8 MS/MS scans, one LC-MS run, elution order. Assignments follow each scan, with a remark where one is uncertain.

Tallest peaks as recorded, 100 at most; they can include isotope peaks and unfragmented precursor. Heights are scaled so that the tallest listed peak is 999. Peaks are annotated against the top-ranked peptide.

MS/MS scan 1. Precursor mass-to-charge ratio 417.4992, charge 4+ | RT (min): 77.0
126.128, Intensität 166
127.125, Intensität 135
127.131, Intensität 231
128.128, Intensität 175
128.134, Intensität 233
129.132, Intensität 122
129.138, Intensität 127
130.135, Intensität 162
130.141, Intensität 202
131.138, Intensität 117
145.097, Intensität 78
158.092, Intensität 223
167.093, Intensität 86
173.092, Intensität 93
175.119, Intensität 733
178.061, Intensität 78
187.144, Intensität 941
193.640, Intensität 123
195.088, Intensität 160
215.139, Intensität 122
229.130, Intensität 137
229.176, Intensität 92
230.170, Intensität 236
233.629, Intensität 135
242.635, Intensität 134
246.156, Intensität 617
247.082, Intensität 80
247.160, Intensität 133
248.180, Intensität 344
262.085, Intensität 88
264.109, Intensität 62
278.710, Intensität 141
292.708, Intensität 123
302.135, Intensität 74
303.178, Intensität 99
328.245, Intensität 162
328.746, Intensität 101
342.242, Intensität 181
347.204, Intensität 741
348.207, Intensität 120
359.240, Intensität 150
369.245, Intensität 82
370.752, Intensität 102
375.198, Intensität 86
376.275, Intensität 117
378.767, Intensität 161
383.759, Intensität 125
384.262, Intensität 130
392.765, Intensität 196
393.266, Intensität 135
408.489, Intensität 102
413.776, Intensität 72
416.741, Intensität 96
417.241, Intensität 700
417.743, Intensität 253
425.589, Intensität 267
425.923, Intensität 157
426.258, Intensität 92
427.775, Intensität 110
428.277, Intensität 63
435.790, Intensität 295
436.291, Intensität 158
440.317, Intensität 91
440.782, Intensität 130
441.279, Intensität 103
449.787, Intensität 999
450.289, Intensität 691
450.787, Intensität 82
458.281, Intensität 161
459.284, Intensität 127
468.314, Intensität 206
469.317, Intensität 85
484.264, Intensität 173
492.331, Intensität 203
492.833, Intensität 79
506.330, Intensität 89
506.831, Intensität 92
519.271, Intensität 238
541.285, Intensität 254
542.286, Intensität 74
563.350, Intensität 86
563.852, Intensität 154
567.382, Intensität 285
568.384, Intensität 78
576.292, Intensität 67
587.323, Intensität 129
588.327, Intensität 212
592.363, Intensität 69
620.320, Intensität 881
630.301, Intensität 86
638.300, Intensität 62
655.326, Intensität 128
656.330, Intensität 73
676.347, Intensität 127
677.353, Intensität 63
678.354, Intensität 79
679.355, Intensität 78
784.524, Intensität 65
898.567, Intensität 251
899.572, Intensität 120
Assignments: y1 175.119; y2 246.156; y3 347.204; y4 484.264; y4^2 242.635; y5 541.285; y6 655.326; b1^2 193.640; b3^2 292.708; b4^2 342.242; b5 784.524; b5^2 392.765; b6 898.567; b6^2 449.787; b7^2 506.330; b8^2 563.350; y1-NH3 158.092; y2-NH3 229.130; y4-H2O^2 233.629; y6-NH3 638.300; b2-NH3 468.314; b3-NH3 567.382; b5-H2O^2 383.759; b6-H2O^2 440.782; int TA-CO 145.097; int GH-CO 167.093; int TA 173.092; int GH 195.088; tag ion 230.170; reporter ion 126.128; reporter ion 127.125; reporter ion 127.131; reporter ion 128.128; reporter ion 128.134; reporter ion 129.132; reporter ion 129.138; reporter ion 130.135; reporter ion 130.141; reporter ion 131.138; y2 13C 247.160; y3 13C 348.207; b5-H2O^2 13C 384.262; b5^2 13C 393.266; b6^2 13C 450.289; b6^2 13C2 450.787; b2-NH3 13C 469.317; b7^2 13C 506.831; y5 13C 542.286; b8^2 13C 563.852; b3-NH3 13C 568.384; y6 13C 656.330; b6 13C 899.572
Ranking:
- [+229.1629]-RVVVTNLNGHTAR with an M+1 precursor: 99%
Modifications: a TMT 6/10/11-plex tag on the N-terminus
Molecular formula: C68[13C]4H125N24[15N]O20

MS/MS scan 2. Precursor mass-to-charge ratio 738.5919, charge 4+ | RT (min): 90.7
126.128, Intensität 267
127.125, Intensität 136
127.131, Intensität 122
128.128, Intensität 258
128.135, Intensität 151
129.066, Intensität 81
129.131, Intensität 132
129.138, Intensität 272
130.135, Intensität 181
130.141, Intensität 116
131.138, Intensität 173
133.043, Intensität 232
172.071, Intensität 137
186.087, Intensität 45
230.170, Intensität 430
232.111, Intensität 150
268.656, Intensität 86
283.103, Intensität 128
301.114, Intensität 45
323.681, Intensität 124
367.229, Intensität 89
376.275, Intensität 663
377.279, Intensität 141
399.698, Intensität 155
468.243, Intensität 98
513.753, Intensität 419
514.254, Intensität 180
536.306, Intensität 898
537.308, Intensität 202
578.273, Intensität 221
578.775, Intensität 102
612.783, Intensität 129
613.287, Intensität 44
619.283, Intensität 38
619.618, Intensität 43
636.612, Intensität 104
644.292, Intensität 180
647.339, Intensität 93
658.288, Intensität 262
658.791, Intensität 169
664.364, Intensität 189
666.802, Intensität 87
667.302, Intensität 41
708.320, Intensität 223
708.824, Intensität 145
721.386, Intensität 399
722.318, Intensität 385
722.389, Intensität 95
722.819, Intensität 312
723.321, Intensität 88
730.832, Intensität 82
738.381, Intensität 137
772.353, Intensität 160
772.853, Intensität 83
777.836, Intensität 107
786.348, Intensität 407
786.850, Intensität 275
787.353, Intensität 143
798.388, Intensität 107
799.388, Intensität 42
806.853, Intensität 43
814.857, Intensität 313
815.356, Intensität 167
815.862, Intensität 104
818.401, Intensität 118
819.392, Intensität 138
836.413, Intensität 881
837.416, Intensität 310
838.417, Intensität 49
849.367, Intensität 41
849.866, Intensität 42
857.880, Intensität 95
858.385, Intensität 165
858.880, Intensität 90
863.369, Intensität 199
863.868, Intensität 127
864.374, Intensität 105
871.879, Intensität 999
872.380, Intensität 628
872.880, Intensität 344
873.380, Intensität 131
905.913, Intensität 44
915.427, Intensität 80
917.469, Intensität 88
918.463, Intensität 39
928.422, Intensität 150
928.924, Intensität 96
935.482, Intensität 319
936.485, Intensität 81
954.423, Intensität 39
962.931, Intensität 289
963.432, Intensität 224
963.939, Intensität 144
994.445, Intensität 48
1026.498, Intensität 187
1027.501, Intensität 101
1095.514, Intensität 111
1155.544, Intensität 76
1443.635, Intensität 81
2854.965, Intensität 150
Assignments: y1 376.275; y2 536.306; y2^2 268.656; y3 664.364; y4 721.386; y5 836.413; y6 935.482; y6^2 468.243; y7 1095.514; y14^2 962.931; b1 367.229; b4 798.388; b4^2 399.698; b6 1026.498; b6^2 513.753; b7 1155.544; b7^2 578.273; b8^2 658.288; b9 1443.635; b9^2 722.318; b10^2 786.348; b11^2 814.857; b12^2 871.879; b13^2 928.422; b13^3 619.283; y3-NH3 647.339; y5-NH3 819.392; y14-NH3^2 954.423; b10-NH3^2 777.836; b12-NH3^2 863.369; int GN 172.071; int QG 186.087; int N[+0.9840]GQ 301.114; C(cam) immonium 133.043; tag ion 230.170; reporter ion 126.128; reporter ion 127.125; reporter ion 127.131; reporter ion 128.128; reporter ion 128.135; reporter ion 129.131; reporter ion 129.138; reporter ion 130.135; reporter ion 130.141; reporter ion 131.138; y1 13C 377.279; b6^2 13C 514.254; y2 13C 537.308; b7^2 13C 578.775; b13^3 13C 619.618; b8^2 13C 658.791; y4 13C 722.389; b9^2 13C 722.819; b9^2 13C2 723.321; b10^2 13C 786.850; b10^2 13C2 787.353; b4 13C 799.388; b11^2 13C 815.356; b11^2 13C2 815.862; y5 13C 837.416; y5 13C2 838.417; b12-NH3^2 13C 863.868; b12-NH3^2 13C2 864.374; b12^2 13C 872.380; b12^2 13C2 872.880; b12^2 13C3 873.380; b13^2 13C 928.924; y6 13C 936.485; y14^2 13C 963.432; y14^2 13C2 963.939; b6 13C 1027.501
Ranking:
- [+229.1629]-HC[+57.0215]RDIDEC[+57.0215]QQGNLC[+57.0215]VN[+0.9840]GQC[+57.0215]K[+229.1629] with an M+1 precursor: 90%
Modifications: a TMT 6/10/11-plex tag on the N-terminus, carbamidomethylation on C2, carbamidomethylation on C8, carbamidomethylation on C14, deamidation on N16, carbamidomethylation on C19 and a TMT 6/10/11-plex tag on K20
Molecular formula: C111[13C]8H194N36[15N]2O41S4

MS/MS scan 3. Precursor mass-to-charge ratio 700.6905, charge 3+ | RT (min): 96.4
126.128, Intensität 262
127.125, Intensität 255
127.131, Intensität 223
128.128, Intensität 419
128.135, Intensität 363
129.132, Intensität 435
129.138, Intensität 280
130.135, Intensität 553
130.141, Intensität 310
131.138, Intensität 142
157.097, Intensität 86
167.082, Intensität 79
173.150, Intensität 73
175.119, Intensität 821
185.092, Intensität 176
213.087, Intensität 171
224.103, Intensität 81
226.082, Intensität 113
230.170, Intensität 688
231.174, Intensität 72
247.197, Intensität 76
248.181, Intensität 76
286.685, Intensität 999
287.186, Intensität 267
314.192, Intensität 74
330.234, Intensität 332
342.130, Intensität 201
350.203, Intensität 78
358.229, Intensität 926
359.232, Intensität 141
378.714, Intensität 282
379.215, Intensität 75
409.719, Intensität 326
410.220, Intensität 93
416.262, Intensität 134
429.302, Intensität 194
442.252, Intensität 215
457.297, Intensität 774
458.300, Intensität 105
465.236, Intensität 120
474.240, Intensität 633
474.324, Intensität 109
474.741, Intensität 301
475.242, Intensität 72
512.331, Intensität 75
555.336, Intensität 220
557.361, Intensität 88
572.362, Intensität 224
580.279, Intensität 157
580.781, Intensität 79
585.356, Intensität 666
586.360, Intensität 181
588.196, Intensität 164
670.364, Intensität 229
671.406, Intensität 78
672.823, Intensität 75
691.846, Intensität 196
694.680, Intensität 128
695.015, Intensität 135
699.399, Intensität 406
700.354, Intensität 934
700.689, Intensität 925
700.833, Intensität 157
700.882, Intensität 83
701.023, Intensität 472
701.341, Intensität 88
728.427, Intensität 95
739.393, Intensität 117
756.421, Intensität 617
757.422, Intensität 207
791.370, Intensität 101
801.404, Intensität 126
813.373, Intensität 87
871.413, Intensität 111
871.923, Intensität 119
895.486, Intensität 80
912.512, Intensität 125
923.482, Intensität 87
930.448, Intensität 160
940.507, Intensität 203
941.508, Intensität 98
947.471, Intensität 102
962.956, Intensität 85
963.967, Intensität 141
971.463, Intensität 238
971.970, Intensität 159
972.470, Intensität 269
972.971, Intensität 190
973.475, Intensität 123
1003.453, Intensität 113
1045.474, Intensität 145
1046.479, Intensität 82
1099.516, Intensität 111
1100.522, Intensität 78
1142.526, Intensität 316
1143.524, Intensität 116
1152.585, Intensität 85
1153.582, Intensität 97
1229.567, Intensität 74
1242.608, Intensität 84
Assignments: y1 175.119; y4 572.362; y4^2 286.685; y6^2 409.719; y7 947.471; y7^2 474.240; y9^2 580.279; y15^2 871.413; b1 358.229; b2 457.297; b3 585.356; b5 756.421; b7 940.507; b9 1152.585; y2-NH3 314.192; y3-NH3 442.252; y4-NH3 555.336; y5-NH3 670.364; y6-NH3 801.404; y7-NH3 930.448; y7-H2O^2 465.236; y8-NH3 1045.474; y9-NH3 1142.526; y10-NH3 1229.567; y14-NH3^2 813.373; b5-NH3 739.393; b7-NH3 923.482; a1 330.234; a2 429.302; a3 557.361; a5 728.427; a7 912.512; precursor-NH3^3 694.680; precursor^3 700.354; int PS-CO 157.097; int PS-H2O 167.082; int PS 185.092; int PD 213.087; int PDE 342.130; int PDEMD 588.196; tag ion 230.170; reporter ion 126.128; reporter ion 127.125; reporter ion 127.131; reporter ion 128.128; reporter ion 128.135; reporter ion 129.132; reporter ion 129.138; reporter ion 130.135; reporter ion 130.141; reporter ion 131.138; tag ion 13C 231.174; y4^2 13C 287.186; b1 13C 359.232; y6^2 13C 410.220; b2 13C 458.300; y7^2 13C 474.741; y7^2 13C2 475.242; y9^2 13C 580.781; b3 13C 586.360; precursor-NH3^3 13C 695.015; precursor^3 13C 700.689; precursor^3 13C2 701.023; b5 13C 757.422; y15^2 13C 871.923; b7 13C 941.508; y8-NH3 13C 1046.479; y9-NH3 13C 1143.524; b9 13C 1153.582
Ranking:
- [+229.1629]-QVQNGPSPDEMDIQRR with an M+1 precursor: 99%
Modifications: a TMT 6/10/11-plex tag on the N-terminus
Molecular formula: C83[13C]4H144N27[15N]O30S

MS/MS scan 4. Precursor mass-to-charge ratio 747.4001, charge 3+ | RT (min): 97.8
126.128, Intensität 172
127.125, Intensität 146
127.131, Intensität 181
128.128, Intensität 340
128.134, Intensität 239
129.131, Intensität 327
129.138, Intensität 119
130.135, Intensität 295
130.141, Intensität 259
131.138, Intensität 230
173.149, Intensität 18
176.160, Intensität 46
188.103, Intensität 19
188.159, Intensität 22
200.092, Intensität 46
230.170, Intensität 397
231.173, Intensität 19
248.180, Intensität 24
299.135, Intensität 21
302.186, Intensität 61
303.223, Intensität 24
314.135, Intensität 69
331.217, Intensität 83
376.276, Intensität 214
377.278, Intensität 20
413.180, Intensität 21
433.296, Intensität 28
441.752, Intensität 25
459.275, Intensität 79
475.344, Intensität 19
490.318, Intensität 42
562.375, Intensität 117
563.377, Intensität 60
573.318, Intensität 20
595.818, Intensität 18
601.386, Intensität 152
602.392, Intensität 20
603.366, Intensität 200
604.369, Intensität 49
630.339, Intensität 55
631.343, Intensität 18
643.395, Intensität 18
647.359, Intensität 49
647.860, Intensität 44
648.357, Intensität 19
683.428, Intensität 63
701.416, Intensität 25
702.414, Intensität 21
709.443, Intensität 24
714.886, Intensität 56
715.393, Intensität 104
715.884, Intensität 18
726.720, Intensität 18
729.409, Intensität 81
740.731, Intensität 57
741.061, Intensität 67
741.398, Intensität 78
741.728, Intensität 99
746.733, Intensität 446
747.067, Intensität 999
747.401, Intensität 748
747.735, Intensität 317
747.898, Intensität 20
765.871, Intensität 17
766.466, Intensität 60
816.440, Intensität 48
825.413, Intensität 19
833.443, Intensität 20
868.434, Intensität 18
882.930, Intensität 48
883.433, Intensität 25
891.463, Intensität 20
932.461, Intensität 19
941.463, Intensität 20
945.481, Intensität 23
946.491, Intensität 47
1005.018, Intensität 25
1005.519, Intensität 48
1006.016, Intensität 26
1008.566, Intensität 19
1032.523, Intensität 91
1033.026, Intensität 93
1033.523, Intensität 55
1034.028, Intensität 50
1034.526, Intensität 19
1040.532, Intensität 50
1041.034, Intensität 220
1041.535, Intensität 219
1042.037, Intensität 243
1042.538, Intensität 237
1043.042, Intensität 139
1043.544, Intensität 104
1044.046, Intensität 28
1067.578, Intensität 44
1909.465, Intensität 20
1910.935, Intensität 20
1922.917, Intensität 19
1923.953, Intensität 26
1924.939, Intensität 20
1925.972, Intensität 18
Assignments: y1 376.276; y2 475.344; y3 562.375; y4 709.443; y5 766.466; y7 1008.566; y9^2 647.359; y13^2 833.443; b1 331.217; b2 459.275; b3 573.318; b4 630.339; b5 729.409; b6 816.440; b7 945.481; a1 303.223; a5 701.416; precursor-H2O^3 740.731; precursor^3 746.733; tag ion 230.170; reporter ion 126.128; reporter ion 127.125; reporter ion 127.131; reporter ion 128.128; reporter ion 128.134; reporter ion 129.131; reporter ion 129.138; reporter ion 130.135; reporter ion 130.141; reporter ion 131.138; tag ion 13C 231.173; y1 13C 377.278; y3 13C 563.377; b4 13C 631.343; y9^2 13C 647.860; y9^2 13C2 648.357; a5 13C 702.414; precursor-H2O^3 13C 741.061; precursor-H2O^3 13C2 741.398; precursor-H2O^3 13C3 741.728; precursor^3 13C 747.067; precursor^3 13C2 747.401; precursor^3 13C3 747.735; b7 13C 946.491
Ranking:
- [+229.1629]-TQNGVSEREQNGFSVK[+229.1629] with an M+2 precursor: 60%
- [+229.1629]-TQNGVSEREQN[+0.9840]GFSVK[+229.1629] with an M+1 precursor: 35%

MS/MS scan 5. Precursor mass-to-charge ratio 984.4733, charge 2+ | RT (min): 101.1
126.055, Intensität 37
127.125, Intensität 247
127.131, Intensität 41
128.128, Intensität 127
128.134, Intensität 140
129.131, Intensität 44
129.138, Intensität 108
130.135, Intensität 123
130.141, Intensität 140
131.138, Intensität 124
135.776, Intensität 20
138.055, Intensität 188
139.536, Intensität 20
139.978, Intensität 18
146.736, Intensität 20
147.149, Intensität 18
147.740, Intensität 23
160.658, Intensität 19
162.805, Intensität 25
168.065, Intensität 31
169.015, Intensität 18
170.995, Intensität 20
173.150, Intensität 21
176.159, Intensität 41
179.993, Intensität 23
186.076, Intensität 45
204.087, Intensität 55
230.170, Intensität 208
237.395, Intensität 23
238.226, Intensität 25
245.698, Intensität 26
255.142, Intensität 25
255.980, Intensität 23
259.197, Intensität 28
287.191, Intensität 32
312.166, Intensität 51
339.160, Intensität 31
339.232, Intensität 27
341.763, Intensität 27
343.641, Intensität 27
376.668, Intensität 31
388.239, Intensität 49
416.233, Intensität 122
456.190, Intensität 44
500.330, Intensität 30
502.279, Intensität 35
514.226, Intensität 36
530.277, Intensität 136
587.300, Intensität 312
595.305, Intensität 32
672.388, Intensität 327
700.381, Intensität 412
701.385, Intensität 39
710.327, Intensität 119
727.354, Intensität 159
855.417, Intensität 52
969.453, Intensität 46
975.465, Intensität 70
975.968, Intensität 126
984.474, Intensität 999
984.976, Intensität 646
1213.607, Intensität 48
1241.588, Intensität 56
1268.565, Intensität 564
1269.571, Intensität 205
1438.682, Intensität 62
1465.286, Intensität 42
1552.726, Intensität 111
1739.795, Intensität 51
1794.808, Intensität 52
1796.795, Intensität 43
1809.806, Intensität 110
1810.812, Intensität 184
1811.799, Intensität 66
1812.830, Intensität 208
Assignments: y7 727.354; y9 855.417; y10 969.453; y13 1268.565; y15 1438.682; y16 1552.726; b1 287.191; b2 416.233; b3 530.277; b4 587.300; b5 700.381; b11 1241.588; y2-NH3 255.142; y3-NH3 312.166; y7-NH3 710.327; a1 259.197; a2 388.239; a3 502.279; a5 672.388; a11 1213.607; precursor-H2O^2 975.465; precursor-NH3^2 975.968; precursor^2 984.474; int P[+15.9949]GPMG 456.190; tag ion 230.170; reporter ion 127.125; reporter ion 127.131; reporter ion 128.128; reporter ion 128.134; reporter ion 129.131; reporter ion 129.138; reporter ion 130.135; reporter ion 130.141; reporter ion 131.138; b5 13C 701.385; precursor^2 13C 984.976; y13 13C 1269.571
Ranking:
- [+229.1629]-GENGLP[+15.9949]GENGAP[+15.9949]GPMGPR: 25%
- [+229.1629]-GENGLP[+15.9949]GENGAPGPM[+15.9949]GPR: 10%

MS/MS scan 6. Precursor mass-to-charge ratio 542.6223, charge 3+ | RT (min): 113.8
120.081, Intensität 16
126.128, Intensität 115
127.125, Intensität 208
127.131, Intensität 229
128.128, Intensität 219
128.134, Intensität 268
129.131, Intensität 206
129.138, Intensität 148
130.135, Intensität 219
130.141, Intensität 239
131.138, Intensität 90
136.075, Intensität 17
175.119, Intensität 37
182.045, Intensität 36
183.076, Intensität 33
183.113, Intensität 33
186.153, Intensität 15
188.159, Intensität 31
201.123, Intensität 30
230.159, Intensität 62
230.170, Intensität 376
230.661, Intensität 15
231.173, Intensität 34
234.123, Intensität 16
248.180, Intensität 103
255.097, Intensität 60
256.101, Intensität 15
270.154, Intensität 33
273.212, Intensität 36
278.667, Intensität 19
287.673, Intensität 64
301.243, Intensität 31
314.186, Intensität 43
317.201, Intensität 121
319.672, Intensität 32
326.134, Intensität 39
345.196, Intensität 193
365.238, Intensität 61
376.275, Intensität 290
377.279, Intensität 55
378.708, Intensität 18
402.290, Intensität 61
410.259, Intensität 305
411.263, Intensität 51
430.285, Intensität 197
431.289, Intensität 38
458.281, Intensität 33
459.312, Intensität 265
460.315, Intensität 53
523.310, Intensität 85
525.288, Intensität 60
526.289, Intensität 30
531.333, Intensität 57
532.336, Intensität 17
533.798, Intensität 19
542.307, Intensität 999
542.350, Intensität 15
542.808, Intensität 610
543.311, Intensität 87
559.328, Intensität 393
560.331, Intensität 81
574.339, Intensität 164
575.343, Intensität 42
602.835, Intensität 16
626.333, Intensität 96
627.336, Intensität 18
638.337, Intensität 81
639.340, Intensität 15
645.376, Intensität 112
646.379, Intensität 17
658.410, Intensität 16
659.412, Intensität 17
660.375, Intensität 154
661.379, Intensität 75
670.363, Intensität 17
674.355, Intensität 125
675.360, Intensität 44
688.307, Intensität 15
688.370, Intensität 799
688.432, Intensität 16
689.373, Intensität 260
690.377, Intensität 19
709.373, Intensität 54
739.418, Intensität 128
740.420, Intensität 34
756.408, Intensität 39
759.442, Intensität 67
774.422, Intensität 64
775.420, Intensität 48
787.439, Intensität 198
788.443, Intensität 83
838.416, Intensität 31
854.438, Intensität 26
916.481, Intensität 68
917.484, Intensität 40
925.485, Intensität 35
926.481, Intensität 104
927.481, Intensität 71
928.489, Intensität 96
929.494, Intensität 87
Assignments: y1 376.275; y2 523.310; y3 638.337; y3^2 319.672; y4 709.373; y5 838.416; b1 317.201; b2 430.285; b3 559.328; b4 688.370; b5 787.439; b6 916.481; y2-CH4SO 459.312; y3-CH4SO 574.339; y3-CH4SO^2 287.673; y4-CH4SO 645.376; y5-CH4SO 774.422; b4-H2O 670.363; a2 402.290; a3 531.333; a4 660.375; a5 759.442; tag ion 230.170; reporter ion 126.128; reporter ion 127.125; reporter ion 127.131; reporter ion 128.128; reporter ion 128.134; reporter ion 129.131; reporter ion 129.138; reporter ion 130.135; reporter ion 130.141; reporter ion 131.138; tag ion 13C 231.173; y1 13C 377.279; b2 13C 431.289; y2-CH4SO 13C 460.315; a3 13C 532.336; b3 13C 560.331; y3-CH4SO 13C 575.343; y3 13C 639.340; y4-CH4SO 13C 646.379; a4 13C 661.379; b4 13C 689.373; b4 13C2 690.377; y5-CH4SO 13C 775.420; b5 13C 788.443; b6 13C 917.484
Ranking:
- [+229.1629]-SIEEVEADM[+15.9949]K[+229.1629] with an M+1 precursor: 99%
Modifications: a TMT 6/10/11-plex tag on the N-terminus, oxidation on M9 and a TMT 6/10/11-plex tag on K10
Molecular formula: C63[13C]8H119N13[15N]2O25S

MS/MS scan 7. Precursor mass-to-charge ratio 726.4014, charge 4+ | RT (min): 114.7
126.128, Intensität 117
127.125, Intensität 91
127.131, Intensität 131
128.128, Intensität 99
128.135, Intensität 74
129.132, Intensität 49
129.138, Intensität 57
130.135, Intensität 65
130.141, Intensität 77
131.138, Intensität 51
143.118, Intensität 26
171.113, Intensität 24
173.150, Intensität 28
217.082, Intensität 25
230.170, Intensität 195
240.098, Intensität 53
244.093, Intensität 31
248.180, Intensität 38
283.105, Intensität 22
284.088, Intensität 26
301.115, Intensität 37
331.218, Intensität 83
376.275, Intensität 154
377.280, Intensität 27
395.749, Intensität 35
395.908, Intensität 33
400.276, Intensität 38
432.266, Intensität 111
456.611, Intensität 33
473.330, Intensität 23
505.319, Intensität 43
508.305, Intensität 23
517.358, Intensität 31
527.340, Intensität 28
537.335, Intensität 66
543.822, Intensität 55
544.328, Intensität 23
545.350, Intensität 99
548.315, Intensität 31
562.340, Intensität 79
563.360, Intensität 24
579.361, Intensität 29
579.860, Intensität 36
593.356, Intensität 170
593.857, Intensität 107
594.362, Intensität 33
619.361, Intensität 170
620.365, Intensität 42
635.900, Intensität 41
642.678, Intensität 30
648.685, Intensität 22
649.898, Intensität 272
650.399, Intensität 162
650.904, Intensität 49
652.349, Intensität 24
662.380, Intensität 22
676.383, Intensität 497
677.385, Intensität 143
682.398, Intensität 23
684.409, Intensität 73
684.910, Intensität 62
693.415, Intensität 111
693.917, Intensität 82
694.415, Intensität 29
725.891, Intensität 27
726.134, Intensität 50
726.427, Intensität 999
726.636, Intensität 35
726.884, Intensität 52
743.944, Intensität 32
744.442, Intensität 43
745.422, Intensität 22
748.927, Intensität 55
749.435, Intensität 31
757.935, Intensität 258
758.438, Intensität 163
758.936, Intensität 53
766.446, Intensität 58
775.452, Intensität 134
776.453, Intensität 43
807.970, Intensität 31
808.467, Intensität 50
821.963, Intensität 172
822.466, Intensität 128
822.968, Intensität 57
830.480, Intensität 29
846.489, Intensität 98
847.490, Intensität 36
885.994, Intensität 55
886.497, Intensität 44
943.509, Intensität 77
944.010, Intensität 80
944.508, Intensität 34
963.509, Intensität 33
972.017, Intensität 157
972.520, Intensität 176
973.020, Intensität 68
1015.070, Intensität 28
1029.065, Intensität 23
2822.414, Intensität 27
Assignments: y1 376.275; y2 505.319; y3 562.340; y4 619.361; y5 676.383; y6 775.452; y7 846.489; b2 400.276; b3 537.335; b5^2 395.749; b7^2 508.305; b8^2 543.822; b9^2 593.356; b9^3 395.908; b10^2 649.898; b11^2 693.415; b12^2 757.935; b13^2 821.963; b13^3 548.315; b14^2 885.994; b15^2 943.509; b16^2 972.017; y3-H2O 544.328; b11-H2O^2 684.409; b12-H2O^2 748.927; b16-NH3^2 963.509; int AV-CO 143.118; int AV 171.113; int SE 217.082; int QN[+0.9840] 244.093; int QN[+0.9840]G 301.115; tag ion 230.170; reporter ion 126.128; reporter ion 127.125; reporter ion 127.131; reporter ion 128.128; reporter ion 128.135; reporter ion 129.132; reporter ion 129.138; reporter ion 130.135; reporter ion 130.141; reporter ion 131.138; y1 13C 377.280; b9^2 13C 593.857; b9^2 13C2 594.362; y4 13C 620.365; b10^2 13C 650.399; b10^2 13C2 650.904; y5 13C 677.385; b11-H2O^2 13C 684.910; b11^2 13C 693.917; b11^2 13C2 694.415; b12-H2O^2 13C 749.435; b12^2 13C 758.438; b12^2 13C2 758.936; y6 13C 776.453; b13^2 13C 822.466; b13^2 13C2 822.968; y7 13C 847.490; b14^2 13C 886.497; b15^2 13C 944.010; b15^2 13C2 944.508; b16^2 13C 972.520; b16^2 13C2 973.020
Ranking:
- [+229.1629]-GLHPRPQAVLSEQQN[+0.9840]GLAVGGGEK[+229.1629] with an M+1 precursor: 90%
Modifications: a TMT 6/10/11-plex tag on the N-terminus, deamidation on N15 and a TMT 6/10/11-plex tag on K24
Molecular formula: C120[13C]8H211N35[15N]2O39

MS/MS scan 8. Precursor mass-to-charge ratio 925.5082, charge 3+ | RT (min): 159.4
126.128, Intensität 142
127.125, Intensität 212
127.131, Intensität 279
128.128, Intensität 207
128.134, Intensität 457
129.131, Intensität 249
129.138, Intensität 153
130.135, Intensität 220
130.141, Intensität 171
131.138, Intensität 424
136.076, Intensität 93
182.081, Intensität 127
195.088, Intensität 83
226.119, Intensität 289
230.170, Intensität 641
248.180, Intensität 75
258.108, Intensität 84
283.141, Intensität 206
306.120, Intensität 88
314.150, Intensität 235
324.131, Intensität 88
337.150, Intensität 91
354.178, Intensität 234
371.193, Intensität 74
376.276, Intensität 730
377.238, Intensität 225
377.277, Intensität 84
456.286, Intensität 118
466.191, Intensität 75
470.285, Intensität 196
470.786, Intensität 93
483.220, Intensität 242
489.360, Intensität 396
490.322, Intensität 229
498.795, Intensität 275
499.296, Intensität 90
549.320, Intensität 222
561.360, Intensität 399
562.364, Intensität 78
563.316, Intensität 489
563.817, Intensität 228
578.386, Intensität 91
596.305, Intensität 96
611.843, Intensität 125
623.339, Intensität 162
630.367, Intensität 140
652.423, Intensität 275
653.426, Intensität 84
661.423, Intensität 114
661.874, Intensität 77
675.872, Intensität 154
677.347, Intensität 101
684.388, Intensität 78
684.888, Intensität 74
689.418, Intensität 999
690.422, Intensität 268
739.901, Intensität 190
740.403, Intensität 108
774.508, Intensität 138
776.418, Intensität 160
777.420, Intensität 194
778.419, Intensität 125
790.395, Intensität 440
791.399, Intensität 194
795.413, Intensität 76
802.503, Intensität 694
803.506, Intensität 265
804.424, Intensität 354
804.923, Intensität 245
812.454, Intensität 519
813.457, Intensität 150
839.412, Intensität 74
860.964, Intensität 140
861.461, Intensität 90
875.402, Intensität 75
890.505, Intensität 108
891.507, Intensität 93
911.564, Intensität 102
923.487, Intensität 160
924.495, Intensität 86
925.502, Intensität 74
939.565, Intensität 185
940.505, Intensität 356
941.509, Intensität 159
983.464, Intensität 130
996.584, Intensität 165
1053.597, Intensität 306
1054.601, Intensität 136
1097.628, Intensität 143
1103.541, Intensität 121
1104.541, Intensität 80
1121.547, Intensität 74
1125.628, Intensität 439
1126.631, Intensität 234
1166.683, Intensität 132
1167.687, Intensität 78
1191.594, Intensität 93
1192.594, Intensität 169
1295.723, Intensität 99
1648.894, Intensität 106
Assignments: y1 376.276; y2 489.360; y3 652.423; y4 812.454; y5 940.505; y6 1053.597; y7 1166.683; y8 1295.723; y10^2 776.418; y11 1648.894; b1 377.238; b2 490.322; b3 561.360; b4 689.418; b5 802.503; b6 939.565; b6^2 470.285; b7 996.584; b7^2 498.795; b8 1125.628; b8^2 563.316; b9^2 611.843; b10^2 675.872; b11^2 739.901; b12^2 804.424; b13^2 860.964; y5-NH3 923.487; a4 661.423; a5 774.508; a6 911.564; a8 1097.628; int HG 195.088; int PQ 226.119; int QE 258.108; int HGE-H2O 306.120; int HGE 324.131; int PQQ 354.178; int QEL 371.193; int EPQQ 483.220; int PQQEL 596.305; Y immonium 136.076; tag ion 230.170; reporter ion 126.128; reporter ion 127.125; reporter ion 127.131; reporter ion 128.128; reporter ion 128.134; reporter ion 129.131; reporter ion 129.138; reporter ion 130.135; reporter ion 130.141; reporter ion 131.138; y1 13C 377.277; b6^2 13C 470.786; b7^2 13C 499.296; b3 13C 562.364; b8^2 13C 563.817; y3 13C 653.426; b4 13C 690.422; b11^2 13C 740.403; b5 13C 803.506; b12^2 13C 804.923; y4 13C 813.457; b13^2 13C 861.461; y5-NH3 13C 924.495; y5-NH3 13C2 925.502; y5 13C 941.509; y6 13C 1054.601; b8 13C 1126.631; y7 13C 1167.687
Ranking:
- [+229.1629]-FLAQLHGEPQQELLQC[+57.0215]YLK[+229.1629] with an M+1 precursor: 99%
Modifications: a TMT 6/10/11-plex tag on the N-terminus, carbamidomethylation on C16 and a TMT 6/10/11-plex tag on K19
Molecular formula: C121[13C]8H203N29[15N]2O34S

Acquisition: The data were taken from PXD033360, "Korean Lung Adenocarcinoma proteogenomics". The sample was prepared from Homo sapiens. Sample details: material: lung tissue; clinical group: never-smoker lung adenocarcinoma without EGFR or ALK alteration; extract: tryptic peptides, high-pH reversed-phase fraction, global proteome; fraction: 10. The digesting enzyme was trypsin. Mass spectrometer Q Exactive, fragmentation HCD.